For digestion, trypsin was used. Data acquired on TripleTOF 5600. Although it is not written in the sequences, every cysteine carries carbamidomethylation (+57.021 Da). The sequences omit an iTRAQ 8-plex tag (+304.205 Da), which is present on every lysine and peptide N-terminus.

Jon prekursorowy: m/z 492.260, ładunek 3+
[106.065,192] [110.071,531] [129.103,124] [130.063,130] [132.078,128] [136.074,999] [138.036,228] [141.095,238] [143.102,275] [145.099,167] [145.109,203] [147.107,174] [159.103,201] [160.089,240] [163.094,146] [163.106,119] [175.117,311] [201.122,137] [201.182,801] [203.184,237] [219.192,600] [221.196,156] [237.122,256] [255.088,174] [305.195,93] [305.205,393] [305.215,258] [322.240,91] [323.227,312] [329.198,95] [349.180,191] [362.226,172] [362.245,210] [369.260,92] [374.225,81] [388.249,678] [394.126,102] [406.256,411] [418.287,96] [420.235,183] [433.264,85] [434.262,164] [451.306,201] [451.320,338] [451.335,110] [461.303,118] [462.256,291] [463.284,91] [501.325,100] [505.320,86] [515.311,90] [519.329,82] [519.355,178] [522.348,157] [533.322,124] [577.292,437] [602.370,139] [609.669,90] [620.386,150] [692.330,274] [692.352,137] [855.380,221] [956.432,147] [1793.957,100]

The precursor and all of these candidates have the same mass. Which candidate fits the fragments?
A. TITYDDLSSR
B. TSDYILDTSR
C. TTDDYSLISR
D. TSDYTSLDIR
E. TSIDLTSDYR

A = TITYDDLSSR. Matching b and y ions: 8 for A, 2 for B, 2 for C, 2 for D and 2 for E.

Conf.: confident, 99%
Ion assignments: Imm-Y 136.074, y1 175.117, y3 349.180, b1 406.256, y4 462.256, b2-H2O 501.325, y5 577.292, b3-H2O 602.370, b3 620.386, y6 692.330, y7 855.380, y8 956.432